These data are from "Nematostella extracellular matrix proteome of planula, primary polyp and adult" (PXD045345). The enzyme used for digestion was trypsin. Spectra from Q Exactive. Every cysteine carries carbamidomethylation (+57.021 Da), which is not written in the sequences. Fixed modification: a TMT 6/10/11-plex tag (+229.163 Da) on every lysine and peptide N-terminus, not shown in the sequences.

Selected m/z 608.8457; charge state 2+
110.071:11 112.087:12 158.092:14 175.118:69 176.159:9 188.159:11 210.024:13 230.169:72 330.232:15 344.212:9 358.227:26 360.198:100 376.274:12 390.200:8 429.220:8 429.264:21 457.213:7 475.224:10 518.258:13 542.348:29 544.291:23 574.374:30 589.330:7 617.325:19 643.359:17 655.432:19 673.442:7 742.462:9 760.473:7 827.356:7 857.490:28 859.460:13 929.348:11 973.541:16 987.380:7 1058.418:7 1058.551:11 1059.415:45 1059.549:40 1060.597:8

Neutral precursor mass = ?
Mass (neutral) 1215.677 Da, computed as (m/z − 1.00728) × 2.

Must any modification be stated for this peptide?
Yes. The peptide carries the following: deamidation on N6.

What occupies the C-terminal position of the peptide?
Arginine (R).

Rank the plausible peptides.
1) QALLSN[Deamidated]GQR [0.99]

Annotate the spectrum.
m/z 360.198: y3
m/z 230.169: cleaved tag
m/z 175.118: y1
m/z 542.348: b3
m/z 857.490: b6
m/z 358.227: b1
m/z 429.264: b2
m/z 655.432: b4
m/z 330.232: a1
m/z 158.092: y1-17
m/z 859.460: y8
m/z 112.087: immonium R-17
m/z 475.224: y4
m/z 742.462: b5
m/z 457.213: y4-18

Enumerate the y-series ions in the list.
y1, y3, y4 and y8.

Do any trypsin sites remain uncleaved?
No.